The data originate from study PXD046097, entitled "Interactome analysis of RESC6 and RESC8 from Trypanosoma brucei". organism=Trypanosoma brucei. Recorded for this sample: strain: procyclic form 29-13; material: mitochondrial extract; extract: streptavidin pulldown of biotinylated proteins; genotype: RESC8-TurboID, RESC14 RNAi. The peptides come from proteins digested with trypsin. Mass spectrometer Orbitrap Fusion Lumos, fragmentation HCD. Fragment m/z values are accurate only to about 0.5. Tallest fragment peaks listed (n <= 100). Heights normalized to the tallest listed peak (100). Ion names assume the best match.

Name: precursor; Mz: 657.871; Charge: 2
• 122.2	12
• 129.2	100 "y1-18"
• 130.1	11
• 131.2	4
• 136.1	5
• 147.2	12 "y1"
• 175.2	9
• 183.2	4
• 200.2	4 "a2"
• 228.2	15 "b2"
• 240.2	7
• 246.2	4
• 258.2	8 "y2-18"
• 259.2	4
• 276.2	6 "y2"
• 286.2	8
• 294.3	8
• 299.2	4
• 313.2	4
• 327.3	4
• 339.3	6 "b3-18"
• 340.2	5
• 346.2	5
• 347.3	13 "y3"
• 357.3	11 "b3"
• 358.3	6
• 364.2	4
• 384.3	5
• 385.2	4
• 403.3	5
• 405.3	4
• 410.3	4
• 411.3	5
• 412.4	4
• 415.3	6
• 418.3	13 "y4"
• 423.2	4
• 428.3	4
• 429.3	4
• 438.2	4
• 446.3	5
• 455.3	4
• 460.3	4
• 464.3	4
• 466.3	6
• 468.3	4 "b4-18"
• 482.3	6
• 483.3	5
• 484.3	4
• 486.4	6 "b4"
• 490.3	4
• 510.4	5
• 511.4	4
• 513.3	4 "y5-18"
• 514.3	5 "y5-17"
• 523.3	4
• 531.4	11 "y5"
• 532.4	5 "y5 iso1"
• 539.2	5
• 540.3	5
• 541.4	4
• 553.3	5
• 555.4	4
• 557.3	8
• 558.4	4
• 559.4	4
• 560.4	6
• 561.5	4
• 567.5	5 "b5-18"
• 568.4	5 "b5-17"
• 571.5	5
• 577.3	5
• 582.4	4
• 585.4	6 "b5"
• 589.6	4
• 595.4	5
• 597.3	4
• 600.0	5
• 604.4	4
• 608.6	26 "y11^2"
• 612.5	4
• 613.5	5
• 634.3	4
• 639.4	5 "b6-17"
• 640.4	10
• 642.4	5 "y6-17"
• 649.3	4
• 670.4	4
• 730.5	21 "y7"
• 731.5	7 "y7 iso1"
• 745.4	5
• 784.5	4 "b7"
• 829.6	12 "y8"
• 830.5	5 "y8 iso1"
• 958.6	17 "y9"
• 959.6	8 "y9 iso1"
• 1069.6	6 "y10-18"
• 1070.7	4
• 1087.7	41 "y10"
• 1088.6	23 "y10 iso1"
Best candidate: VKEEVAQLAAEK (confidence 0.99)
Chemical formula: C57H99N15O20
Monoisotopic mass: 1313.7191 Da
Share of listed intensity explained: 55%
Observed mass: 1313.727 Da